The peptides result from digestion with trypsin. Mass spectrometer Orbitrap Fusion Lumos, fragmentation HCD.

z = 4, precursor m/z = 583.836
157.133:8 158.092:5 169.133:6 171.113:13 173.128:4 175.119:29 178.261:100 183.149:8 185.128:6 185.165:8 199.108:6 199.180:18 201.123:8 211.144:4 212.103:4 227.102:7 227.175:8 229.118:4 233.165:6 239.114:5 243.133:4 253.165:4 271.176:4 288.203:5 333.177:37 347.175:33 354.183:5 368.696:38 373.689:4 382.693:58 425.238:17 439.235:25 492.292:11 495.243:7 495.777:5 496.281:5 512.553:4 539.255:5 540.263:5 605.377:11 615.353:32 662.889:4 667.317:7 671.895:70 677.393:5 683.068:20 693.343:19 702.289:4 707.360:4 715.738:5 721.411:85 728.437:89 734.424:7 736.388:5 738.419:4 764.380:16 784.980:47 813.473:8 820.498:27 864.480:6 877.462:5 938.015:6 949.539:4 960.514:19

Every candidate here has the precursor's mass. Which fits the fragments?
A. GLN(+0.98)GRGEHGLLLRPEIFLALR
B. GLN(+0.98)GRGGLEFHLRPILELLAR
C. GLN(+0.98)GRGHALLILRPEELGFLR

Choice C, GLN(+0.98)GRGHALLILRPEELGFLR.

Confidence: 95%
Annotation:
y1 175.119
y2 288.203
y4 492.292
y5 605.377
y6 734.424
y8 960.514
y10++ 615.353
y11++ 671.895
y12++ 728.437
y13++ 784.980
y14++ 820.498
y18+++ 683.068
y18++++ 512.553
y19+++ 721.411
b2 171.113
b7 693.343
b7++ 347.175
b8 764.380
b8++ 382.693
b9 877.462
b9++ 439.235
b10++ 495.777
b16++ 864.480
b18++ 949.539
y1-NH3 158.092
y2-NH3 271.176
y11-H2O++ 662.889
b6-NH3 539.255
b8-H2O++ 373.689
a8 736.388
int(AL-CO) 157.133
int(AL) 185.128
int(PE-CO) 199.108
int(LL-CO) 199.180
int(LN(+0.98)-CO) 201.123
int(PE) 227.102
int(LL) 227.175
int(LN(+0.98)) 229.118
int(EL) 243.133
b10++ isotope 496.281